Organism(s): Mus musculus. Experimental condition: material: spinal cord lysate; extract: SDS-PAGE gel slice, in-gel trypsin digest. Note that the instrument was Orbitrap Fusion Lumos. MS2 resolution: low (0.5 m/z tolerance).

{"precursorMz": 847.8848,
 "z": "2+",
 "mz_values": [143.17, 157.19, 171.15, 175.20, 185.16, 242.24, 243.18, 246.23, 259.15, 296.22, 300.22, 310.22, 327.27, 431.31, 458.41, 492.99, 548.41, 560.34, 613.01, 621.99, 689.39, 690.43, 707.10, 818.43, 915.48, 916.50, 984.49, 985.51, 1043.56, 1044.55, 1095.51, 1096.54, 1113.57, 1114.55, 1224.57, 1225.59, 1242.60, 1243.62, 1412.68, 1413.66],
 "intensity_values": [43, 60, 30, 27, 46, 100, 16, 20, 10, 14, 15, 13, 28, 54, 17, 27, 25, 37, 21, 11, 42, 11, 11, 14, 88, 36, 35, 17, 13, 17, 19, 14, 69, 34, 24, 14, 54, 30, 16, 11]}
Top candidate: ALGLEES[Phospho]PEEEGKAR - very high
Formula: C67H112N19O30P
Calculated mass: 1693.7560 Da
Precursor mass error: -0.6 ppm
Precursor neutral mass: 1693.755 Da
Stretches of unproven order: A1-L2, L4-S7, G12-K13
Fragment matches:
a2	157.19
y1	175.20
b2	185.16
b3	242.24
y2	246.23
a4	327.27
y4	431.31
y8 2+	458.41
y9-H3PO4 2+	492.99
y5	560.34
y11-H3PO4 2+	621.99
y6	689.39
y6 iso1	690.43
y13-H3PO4 2+	707.10
y7	818.43
y8	915.48
y8 iso1	916.50
y9-H3PO4	984.49
y9-H3PO4 iso1	985.51
y10-H3PO4	1113.57
y10-H3PO4 iso1	1114.55
y11-H3PO4	1242.60
y11-H3PO4 iso1	1243.62
y13-H3PO4	1412.68
y13-H3PO4 iso1	1413.66